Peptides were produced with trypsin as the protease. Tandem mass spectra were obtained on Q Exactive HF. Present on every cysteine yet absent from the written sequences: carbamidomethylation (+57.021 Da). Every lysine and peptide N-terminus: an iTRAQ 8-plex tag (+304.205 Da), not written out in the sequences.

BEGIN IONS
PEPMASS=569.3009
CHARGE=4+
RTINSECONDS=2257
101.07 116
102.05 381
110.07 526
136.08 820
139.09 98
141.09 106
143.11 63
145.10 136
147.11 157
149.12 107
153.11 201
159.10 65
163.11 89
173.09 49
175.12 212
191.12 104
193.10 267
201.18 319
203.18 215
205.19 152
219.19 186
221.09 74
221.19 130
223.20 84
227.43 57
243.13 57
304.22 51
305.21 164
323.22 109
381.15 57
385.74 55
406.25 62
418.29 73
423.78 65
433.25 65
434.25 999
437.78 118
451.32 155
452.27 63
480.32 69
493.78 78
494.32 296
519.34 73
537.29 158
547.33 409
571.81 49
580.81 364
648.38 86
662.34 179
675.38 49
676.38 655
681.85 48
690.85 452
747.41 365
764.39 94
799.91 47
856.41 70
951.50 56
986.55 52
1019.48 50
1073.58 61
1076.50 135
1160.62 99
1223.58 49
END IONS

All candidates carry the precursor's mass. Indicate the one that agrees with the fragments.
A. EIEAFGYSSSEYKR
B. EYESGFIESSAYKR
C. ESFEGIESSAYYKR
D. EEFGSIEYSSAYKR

(A)
Number of matched b and y ions: 17 for A, 4 for B, 4 for C and 4 for D.

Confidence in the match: confident
Ions assigned:
175.12,y1
385.74,y3^2+
986.55,y5
493.78,y5^2+
1073.58,y6
537.29,y6^2+
1160.62,y7
580.81,y7^2+
662.34,y8^2+
690.85,y9^2+
764.39,y10^2+
799.91,y11^2+
434.25,b1
547.33,b2
676.38,b3
747.41,b4
951.50,b6
571.81,y7-H2O^2+
681.85,y9-H2O^2+
406.25,a1
519.34,a2
648.38,a3
193.10,int GY-CO
221.09,int GY
243.13,int IE
102.05,E immonium
136.08,Y immonium
305.21,intact tag